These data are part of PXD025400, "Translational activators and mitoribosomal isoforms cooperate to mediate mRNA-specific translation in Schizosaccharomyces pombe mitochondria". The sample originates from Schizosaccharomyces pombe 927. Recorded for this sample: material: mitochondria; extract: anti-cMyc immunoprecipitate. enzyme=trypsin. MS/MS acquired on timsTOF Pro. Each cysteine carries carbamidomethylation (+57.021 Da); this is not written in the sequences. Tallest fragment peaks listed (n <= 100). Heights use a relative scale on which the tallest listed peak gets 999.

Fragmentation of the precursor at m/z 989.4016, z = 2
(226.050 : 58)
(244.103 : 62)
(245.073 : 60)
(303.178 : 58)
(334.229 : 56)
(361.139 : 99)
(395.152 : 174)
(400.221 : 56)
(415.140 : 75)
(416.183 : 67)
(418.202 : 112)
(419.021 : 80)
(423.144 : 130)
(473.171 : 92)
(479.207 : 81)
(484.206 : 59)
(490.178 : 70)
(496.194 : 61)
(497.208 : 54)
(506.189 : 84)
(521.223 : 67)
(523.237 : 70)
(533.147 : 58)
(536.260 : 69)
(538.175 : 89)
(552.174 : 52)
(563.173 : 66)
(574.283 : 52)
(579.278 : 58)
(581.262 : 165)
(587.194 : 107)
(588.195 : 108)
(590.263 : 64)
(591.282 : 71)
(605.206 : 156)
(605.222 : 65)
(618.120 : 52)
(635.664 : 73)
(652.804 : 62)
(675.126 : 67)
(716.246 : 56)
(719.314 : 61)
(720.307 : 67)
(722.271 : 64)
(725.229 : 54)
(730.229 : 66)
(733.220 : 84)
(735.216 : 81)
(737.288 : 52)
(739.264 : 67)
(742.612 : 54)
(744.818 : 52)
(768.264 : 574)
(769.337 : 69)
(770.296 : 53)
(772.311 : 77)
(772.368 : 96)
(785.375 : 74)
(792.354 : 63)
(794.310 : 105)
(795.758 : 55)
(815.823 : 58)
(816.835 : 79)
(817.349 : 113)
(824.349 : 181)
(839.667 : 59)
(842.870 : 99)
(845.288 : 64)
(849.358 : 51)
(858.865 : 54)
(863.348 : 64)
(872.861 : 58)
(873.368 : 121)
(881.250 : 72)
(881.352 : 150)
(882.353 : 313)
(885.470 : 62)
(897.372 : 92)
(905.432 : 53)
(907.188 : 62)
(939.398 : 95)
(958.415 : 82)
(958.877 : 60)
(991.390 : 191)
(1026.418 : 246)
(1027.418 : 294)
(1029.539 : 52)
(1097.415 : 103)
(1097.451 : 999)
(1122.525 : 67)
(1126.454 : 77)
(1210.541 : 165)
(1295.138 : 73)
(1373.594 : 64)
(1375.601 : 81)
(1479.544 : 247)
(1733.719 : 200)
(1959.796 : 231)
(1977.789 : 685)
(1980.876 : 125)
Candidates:
* DETSGDYIASDQDYDQR | 99%
Chemical formula: C80H116N22O37 | Calculated monoisotopic mass: 1976.7872 Da | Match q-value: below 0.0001 | Source protein: Vesicle transport v-SNARE protein vti1 (vti1, P78768) | Residues: 98-114
Assigned peaks: b2+ 245.073, y2+ 303.178, b4-H2O+ 415.140, y3+ 418.202, b5+ 490.178, y4+ 581.262, b6-H2O+ 587.194, b6+ 605.206, y12++ 744.818, b7+ 768.264, y14++ 816.835, y6+ 824.349, y15-NH3++ 858.865, b8-H2O+ 863.348, b8+ 881.352, y7+ 939.398, y8+ 1026.418, y8+ isotope 1027.418, y9+ 1097.451, y10+ 1210.541, y11+ 1373.594, y15+ 1733.719, prec+ 1977.789